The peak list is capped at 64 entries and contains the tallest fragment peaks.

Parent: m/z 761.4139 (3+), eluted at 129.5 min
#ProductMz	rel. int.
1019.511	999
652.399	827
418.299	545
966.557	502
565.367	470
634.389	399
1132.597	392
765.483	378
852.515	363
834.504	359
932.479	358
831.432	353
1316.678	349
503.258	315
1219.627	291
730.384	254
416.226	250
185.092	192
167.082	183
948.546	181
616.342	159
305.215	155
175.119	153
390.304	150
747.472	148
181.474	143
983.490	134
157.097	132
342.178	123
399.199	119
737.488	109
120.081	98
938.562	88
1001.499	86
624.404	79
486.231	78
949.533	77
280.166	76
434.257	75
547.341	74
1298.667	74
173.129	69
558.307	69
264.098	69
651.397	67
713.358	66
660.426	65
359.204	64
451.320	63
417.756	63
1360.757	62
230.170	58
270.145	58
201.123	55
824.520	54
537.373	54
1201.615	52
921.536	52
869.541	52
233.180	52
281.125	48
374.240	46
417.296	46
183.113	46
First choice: [TMTpro]-LFSLSNPSLSTTNLSGPSR (99%)
Share of listed intensity explained: 88%
Backbone bonds with an ion: 17 of 18
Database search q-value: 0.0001
Precursor neutral mass: 2281.220 Da
Stretches of unproven order: P17-S18
Explained peaks: 175.119 y1; 359.204 y3; 416.226 y4; 503.258 y5; 616.342 y6; 730.384 y7; 831.432 y8; 932.479 y9; 1019.511 y10; 1132.597 y11; 1219.627 y12; 1316.678 y13; 418.299 b1; 565.367 b2; 652.399 b3; 765.483 b4; 852.515 b5; 966.557 b6; 342.178 y3-NH3; 399.199 y4-NH3; 486.231 y5-NH3; 713.358 y7-NH3; 1001.499 y10-H2O; 1201.615 y12-H2O; 1298.667 y13-H2O; 634.389 b3-H2O; 747.472 b4-H2O; 834.504 b5-H2O; 948.546 b6-H2O; 949.533 b6-NH3; 390.304 a1; 537.373 a2; 624.404 a3; 737.488 a4; 824.520 a5; 938.562 a6; 157.097 int PS-CO; 167.082 int PS-H2O; 173.129 int SL-CO; 183.113 int SL-H2O; 185.092 int PS; 201.123 int SL; 120.081 immonium F; 305.215 intact tag

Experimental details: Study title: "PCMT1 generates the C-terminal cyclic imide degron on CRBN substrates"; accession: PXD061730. Species listed for the study: Homo sapiens and Mus musculus. Experimental condition: run type: fraction series; material: hippocampus; tmt channels: wild type and Crbn knockout mice (4 each); fraction: 14. Proteins were proteolysed with trypsin. For these measurements the instrument was Orbitrap Eclipse and fragmentation was done by HCD.